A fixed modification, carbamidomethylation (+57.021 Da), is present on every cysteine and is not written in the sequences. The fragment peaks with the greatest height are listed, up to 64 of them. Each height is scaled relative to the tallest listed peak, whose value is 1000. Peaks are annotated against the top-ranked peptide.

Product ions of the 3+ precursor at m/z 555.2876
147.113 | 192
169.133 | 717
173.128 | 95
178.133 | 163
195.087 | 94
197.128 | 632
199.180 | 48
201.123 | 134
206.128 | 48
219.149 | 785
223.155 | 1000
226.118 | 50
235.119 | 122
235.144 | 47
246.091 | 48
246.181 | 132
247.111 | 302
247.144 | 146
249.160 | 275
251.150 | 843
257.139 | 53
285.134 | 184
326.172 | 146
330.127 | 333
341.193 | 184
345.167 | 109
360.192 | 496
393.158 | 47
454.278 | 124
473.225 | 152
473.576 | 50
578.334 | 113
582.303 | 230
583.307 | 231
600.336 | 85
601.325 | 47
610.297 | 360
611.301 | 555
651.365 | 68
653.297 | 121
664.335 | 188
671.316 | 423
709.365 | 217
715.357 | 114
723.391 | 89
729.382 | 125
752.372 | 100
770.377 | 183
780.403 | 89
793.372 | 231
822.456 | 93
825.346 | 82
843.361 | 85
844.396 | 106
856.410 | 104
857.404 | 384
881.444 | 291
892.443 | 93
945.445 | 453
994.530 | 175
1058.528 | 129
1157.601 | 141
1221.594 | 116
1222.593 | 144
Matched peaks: 147.11 = y1 +K, 341.19 = y3 +GH, 454.28 = y4 +I, 715.36 = y6 +NM[Oxidation], 844.40 = y7 +E, 945.45 = y8 +T, 473.23 = y8++, 1058.53 = y9 +I, 1221.59 = y10 +Y, 611.30 = y10++, 709.37 = y12++ +PV, 247.14 = b2 +FV, 780.40 = y7-CH4SO, 881.44 = y8-CH4SO, 994.53 = y9-CH4SO, 1157.60 = y10-CH4SO, 219.15 = a2, 360.19 = PVY internal, 1222.59 = y10 isotope
Putative IDs:
* FVPVYITENM[Oxidation]IGHK: almost certain
Modifications: oxidation on M10 | Chemical formula: C77H118N18O21S | Theoretical neutral mass: 1662.8440 Da | Precursor error: -1.8 ppm | Protein: Small ribosomal subunit protein uS19 (rpsS, Q6MJ18) | Taxon: Bdellovibrio bacteriovorus | Order not shown by the fragments: F1-V2, P3-V4, N9-M10, G12-H13

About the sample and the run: Sample conditions: organism: Bdellovibrio bacteriovorus; material: cells; extract: whole cell extract; method: Q Exactive, HCD, 120 min gradient. Protease for the digest: trypsin. The data were collected using HCD fragmentation.